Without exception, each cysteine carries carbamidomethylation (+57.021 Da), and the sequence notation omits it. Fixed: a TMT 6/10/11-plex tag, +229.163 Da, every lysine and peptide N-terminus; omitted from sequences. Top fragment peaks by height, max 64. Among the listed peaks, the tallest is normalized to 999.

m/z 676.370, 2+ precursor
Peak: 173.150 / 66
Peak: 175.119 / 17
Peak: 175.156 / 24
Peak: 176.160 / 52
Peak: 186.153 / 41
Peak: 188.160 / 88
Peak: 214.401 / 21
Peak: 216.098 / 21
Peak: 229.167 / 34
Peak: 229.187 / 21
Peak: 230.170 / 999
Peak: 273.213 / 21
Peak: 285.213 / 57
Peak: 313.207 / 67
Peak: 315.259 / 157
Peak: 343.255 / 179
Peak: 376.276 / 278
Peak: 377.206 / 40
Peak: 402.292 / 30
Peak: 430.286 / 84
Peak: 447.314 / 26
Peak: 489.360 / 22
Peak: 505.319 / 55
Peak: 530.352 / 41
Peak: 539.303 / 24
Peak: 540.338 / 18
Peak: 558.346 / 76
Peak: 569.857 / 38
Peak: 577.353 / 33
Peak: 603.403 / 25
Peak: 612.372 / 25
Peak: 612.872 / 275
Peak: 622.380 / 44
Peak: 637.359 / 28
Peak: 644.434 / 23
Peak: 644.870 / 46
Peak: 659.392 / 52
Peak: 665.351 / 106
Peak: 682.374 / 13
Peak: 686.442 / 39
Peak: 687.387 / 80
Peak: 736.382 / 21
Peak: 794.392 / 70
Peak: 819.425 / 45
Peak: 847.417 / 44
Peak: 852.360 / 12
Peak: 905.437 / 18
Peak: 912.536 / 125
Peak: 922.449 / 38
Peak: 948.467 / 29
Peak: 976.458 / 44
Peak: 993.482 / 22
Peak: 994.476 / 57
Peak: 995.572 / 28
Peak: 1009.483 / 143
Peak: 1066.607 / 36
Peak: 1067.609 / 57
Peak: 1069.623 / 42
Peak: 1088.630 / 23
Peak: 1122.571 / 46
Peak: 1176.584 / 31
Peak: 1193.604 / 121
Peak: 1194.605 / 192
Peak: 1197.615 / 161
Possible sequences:
* LSQECEK, confident
Formula: C51[13C]8H100N12[15N]2O19S | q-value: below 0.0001 | Protein's organism: Mus musculus | Precursor neutral mass: 1350.725 Da | Stretches of unproven order: none
Annotation:
intact tag: 230.170
a1: 315.259
b1: 343.255
y1: 376.276
a2: 402.292
b2: 430.286
y2: 505.319
a3: 530.352
b3-H2O: 540.338
b3: 558.346
a4: 659.392
y3: 665.351
b4: 687.387
y4: 794.392
a5: 819.425
b5: 847.417
y5: 922.449
a6: 948.467
b6: 976.458
y6: 1009.483

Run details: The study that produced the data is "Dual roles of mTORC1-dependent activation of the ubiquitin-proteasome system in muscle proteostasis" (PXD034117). Biological source: Mus musculus. The sample: material: skeletal muscle. Digest: trypsin. The measurements were made on Q Exactive HF.